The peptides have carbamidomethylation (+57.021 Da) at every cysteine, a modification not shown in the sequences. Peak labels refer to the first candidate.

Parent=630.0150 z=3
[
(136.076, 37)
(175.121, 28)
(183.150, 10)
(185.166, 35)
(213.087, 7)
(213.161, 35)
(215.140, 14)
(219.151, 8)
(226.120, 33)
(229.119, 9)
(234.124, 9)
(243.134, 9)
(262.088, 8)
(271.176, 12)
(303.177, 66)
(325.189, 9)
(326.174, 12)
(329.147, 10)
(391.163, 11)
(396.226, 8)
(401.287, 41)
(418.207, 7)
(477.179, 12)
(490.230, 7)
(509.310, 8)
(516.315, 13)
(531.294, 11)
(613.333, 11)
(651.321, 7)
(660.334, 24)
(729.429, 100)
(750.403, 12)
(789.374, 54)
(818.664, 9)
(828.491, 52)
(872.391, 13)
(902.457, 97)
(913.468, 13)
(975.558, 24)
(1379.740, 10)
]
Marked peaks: 175.121 (y1+ +R), 401.287 (y3+ +IL), 516.315 (y4+ +D), 729.429 (y6+ +VN), 828.491 (y7+ +V), 975.558 (y8+ +F), 1379.740 (y12+), 213.161 (b2+ +VL), 509.310 (b5+ +APQ), 750.403 (b8+ +PSG), 913.468 (b9+ +Y), 271.176 (y2-NH3+), 613.333 (y5-NH3+), 185.166 (a2+), 226.120 (int PQ), 229.119 (int DI), 329.147 (int VND), 136.076 (immonium Y)
Likeliest peptide: VLAPQPSGYFVVNDILR (confidence 99%)
Molecular formula: C88H138N22O24; Monoisotopic mass: 1887.0254 Da; Share of listed intensity explained: 54%; Observed mass: 1887.023 Da; Specificity: one end was not made by the enzyme; Order taken from the database: V1-L2, A3-Q5, P6-G8, V12-N13

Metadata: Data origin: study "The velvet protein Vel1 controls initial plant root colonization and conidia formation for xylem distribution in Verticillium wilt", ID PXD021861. organism=Verticillium dahliae JR2. The sample: strain: JR2; material: mycelium; medium: potato dextrose medium; time: 72 h growth; extract: GFP-Trap affinity pull-down. Proteins were proteolysed with trypsin. Acquisition instrument: Q Exactive HF. Note that fragments of known charge are reported as if singly charged.